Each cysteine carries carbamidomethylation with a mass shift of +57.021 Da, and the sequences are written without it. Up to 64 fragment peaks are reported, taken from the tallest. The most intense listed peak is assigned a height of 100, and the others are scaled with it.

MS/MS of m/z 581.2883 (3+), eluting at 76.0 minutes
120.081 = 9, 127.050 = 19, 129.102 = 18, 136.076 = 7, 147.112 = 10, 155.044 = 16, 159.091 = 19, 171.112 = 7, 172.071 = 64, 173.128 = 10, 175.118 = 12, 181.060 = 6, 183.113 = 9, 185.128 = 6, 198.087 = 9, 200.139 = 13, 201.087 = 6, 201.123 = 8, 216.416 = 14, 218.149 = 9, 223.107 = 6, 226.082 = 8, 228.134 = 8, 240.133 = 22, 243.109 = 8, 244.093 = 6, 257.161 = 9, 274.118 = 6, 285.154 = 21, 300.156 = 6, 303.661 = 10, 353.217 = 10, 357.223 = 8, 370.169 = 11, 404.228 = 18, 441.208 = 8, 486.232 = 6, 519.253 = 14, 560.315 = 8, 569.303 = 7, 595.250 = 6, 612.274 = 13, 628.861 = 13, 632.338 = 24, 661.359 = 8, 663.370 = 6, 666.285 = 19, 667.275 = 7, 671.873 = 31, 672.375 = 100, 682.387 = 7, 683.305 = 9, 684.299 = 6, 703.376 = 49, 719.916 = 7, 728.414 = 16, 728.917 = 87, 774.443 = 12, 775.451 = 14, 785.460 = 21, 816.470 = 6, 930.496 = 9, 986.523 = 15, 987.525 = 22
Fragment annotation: 147.112: y1 +K; 218.149: y2 +A; 404.228: y3 +W; 519.253: y4 +D; 632.338: y5 +L; 703.376: y6 +A; 816.470: y7 +I; 930.496: y8 +N; 243.109: b2 +QN; 441.208: b4 +PT; 612.274: b6 +GN; 683.305: b7 +A; 129.102: y1-H2O; 200.139: y2-H2O; 201.123: y2-NH3; 226.082: b2-NH3; 595.250: b6-NH3; 666.285: b7-NH3; 300.156: internal ALD; 370.169: internal NPTG; 486.232: internal ALDW; 159.091: imm. W
Peptide candidates: {"QNPTGNAENIALDWAK": 0.99}
Modified residues: none | Molecular formula: C75H116N22O26 | Monoisotopic mass: 1740.8431 Da | Bond coverage: 12 of 15 | Source protein: Ketol-acid reductoisomerase (NADP(+)) (ilvC, Q8DW43) | Taxon: Streptococcus mutans | Observed mass: 1740.843 Da | Specificity: one end was not made by the enzyme | Order not fixed by the main ion series: Q1-N2, P3-T4, G5-N6

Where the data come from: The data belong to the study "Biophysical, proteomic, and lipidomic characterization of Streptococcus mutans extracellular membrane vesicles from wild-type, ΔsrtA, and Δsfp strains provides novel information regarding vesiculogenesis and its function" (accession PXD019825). Organism(s): Streptococcus mutans serotype C. The digestion used trypsin. Mass spectrometer: Q Exactive HF.